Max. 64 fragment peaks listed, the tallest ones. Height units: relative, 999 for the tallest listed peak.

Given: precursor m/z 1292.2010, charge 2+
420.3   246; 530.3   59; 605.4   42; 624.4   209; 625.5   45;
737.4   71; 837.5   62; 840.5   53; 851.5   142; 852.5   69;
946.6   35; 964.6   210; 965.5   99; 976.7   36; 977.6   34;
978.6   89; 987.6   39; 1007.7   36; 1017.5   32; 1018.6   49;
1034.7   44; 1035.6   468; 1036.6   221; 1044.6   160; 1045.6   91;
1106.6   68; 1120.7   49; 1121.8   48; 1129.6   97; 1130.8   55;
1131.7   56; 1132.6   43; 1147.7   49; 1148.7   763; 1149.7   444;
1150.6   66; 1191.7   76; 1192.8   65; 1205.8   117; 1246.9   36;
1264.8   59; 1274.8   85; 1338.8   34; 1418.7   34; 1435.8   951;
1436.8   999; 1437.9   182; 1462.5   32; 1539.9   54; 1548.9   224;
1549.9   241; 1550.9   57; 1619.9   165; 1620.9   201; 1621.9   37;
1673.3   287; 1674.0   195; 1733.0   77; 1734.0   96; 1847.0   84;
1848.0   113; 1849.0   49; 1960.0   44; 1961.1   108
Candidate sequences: {"[+304.2071]-N[+0.9840]GFLNLALPFFGFSEPLAAPR": "75%", "[+304.2071]-NGFLN[+0.9840]LALPFFGFSEPLAAPR": "10%"}
From protein: Ubiquitin-like modifier-activating enzyme 1 (UBA1, P22314) | Residues: 924-944 | Species: Homo sapiens | Measured neutral mass: 2582.387 Da
Fragment matches under the best match:
y13+ 13C	1436.8
y13+	1435.8
b8+	1148.7
b7+	1035.6
b8+ 13C	1149.7
b1+	420.3
y14+ 13C	1549.9
y14+	1548.9
b7+ 13C	1036.6
b6+	964.6
b3+ or y6+	624.4
y15+ 13C	1620.9
y15+	1619.9
y10+	1044.6
b5+	851.5
y17+ 13C	1848.0
b6+ 13C	965.5
y16+ 13C	1734.0
y10+ 13C	1045.6
y17+	1847.0
y16+	1733.0
y11+	1191.7
b4+	737.4
b5+ 13C	852.5
y11+ 13C	1192.8
b8-NH3+	1131.7
b11+	1539.9
y8+	840.5
b7-NH3+	1018.6
a8+	1120.7
b8-NH3+ 13C	1132.6
y9+	987.6
a7+	1007.7
b6-H2O+	946.6
y12+	1338.8
y13-NH3+	1418.7
b7-H2O+	1017.5

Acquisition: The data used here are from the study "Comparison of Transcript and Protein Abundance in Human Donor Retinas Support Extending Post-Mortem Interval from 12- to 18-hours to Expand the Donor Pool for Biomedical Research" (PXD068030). Source species: Homo sapiens. Sample details: material: retina (macular punch inferior to fovea); mixed in multiplex: post-mortem interval 12 h and 18 h, 7 donors; fraction: high pH fraction 40% acetonitrile. The protein sample was treated with trypsin for digestion. Instrument = Orbitrap Eclipse; fragmentation = CID. Fragment m/z values are accurate only to about 0.5.